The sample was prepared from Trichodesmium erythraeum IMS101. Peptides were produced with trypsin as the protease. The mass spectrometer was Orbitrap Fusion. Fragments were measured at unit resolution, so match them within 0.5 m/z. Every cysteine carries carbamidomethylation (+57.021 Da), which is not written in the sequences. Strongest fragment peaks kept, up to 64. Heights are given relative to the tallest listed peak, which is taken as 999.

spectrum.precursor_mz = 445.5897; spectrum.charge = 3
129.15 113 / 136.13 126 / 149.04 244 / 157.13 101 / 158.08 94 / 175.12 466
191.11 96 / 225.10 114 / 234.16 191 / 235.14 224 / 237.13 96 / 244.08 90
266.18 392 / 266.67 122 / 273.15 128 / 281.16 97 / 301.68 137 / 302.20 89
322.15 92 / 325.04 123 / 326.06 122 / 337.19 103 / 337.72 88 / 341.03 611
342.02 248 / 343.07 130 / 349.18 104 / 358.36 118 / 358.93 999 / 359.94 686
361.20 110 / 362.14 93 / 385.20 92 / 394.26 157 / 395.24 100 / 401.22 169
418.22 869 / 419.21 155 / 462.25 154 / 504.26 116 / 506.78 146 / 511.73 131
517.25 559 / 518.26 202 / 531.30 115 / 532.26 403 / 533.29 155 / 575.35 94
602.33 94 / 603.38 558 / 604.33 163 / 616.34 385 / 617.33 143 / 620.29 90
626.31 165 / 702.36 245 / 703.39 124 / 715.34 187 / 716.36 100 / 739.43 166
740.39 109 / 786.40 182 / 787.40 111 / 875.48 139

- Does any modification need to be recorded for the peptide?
  None to report.

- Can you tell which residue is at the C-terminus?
  R = arginine.

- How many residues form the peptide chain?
  It contains 13 residues.

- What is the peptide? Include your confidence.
  1) QGLIHAVVVGADR, very high

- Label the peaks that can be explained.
  175.12: y1; 361.20: y3; 418.22: y4; 517.25: y5; 616.34: y6; 715.34: y7; 358.36: y7^2+; 786.40: y8; 462.25: y9^2+; 575.35: y11^2+; 620.29: b6; 157.13: y1-H2O; 273.15: y2-NH3; 281.16: b3-H2O; 531.30: b5-H2O; 532.26: b5-NH3; 602.33: b6-H2O; 419.21: y4 M+1; 518.26: y5 M+1; 533.29: b5-NH3 M+1; 617.33: y6 M+1; 716.36: y7 M+1; 787.40: y8 M+1

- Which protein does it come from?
  Methylthioribose-1-phosphate isomerase (mtnA, Q113K5), residues 233 to 245.